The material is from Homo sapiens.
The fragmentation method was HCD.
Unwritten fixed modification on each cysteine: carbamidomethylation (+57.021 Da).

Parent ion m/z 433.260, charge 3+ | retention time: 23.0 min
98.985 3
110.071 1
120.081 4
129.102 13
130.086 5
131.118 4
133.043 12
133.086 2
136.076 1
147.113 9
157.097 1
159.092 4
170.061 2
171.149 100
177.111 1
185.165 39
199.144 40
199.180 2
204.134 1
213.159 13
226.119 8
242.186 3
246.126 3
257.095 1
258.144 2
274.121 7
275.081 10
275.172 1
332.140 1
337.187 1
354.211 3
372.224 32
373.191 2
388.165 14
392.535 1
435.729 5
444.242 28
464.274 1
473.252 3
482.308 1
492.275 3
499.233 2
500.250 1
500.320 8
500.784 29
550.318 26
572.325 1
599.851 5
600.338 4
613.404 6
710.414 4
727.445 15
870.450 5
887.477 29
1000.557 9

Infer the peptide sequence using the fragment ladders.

The precursor's neutral mass is 1296.758 Da, given m/z 433.260 and charge 3+.

The y ions, taken from the C-terminus, build up from water plus a proton (19.018):
y1 147.113: +128.095 = K
y2 275.172: +128.059 = Q
y3 372.224: +97.052 = P
y4 500.320: +128.096 = K
y5 613.404: +113.084 = L/I
y6 727.445: +114.041 = N
y7 887.477: +160.032 = C(+57.02)
y8 1000.557: +113.080 = L/I
Last y ion to whole peptide (MH+): 297.21 = a gap that this step does not resolve

Partial sequence: [gap 297.21]LCNLKPQK. Leu and Ile weigh the same, so both are written L.

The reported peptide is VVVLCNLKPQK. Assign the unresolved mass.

297.21 = VVV (calculated 297.205)
Its calculated mass is 1296.759 Da, and the precursor gives 1296.758.

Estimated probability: 0.99
Identified fragments: 129.102 = y1-H2O | 130.086 = y1-NH3 | 133.043 = C(cam) immonium | 147.113 = y1 | 171.149 = a2 | 185.165 = VL-CO internal | 199.144 = b2 | 213.159 = VL internal | 226.119 = PQ internal | 242.186 = LK internal | 246.126 = LC-CO internal | 258.144 = y2-NH3 | 274.121 = LC internal | 275.081 = CN internal | 275.172 = y2 | 354.211 = y3-H2O | 372.224 = y3 | 373.191 = VLC internal | 388.165 = LCN internal | 435.729 = y7-NH3^2 | 444.242 = y7^2 | 482.308 = y4-H2O | 492.275 = y8-NH3^2 | 500.320 = y4 | 500.784 = y8^2 | 550.318 = y9^2 | 599.851 = y10^2 | 613.404 = y5 | 710.414 = y6-NH3 | 727.445 = y6 | 870.450 = y7-NH3 | 887.477 = y7 | 1000.557 = y8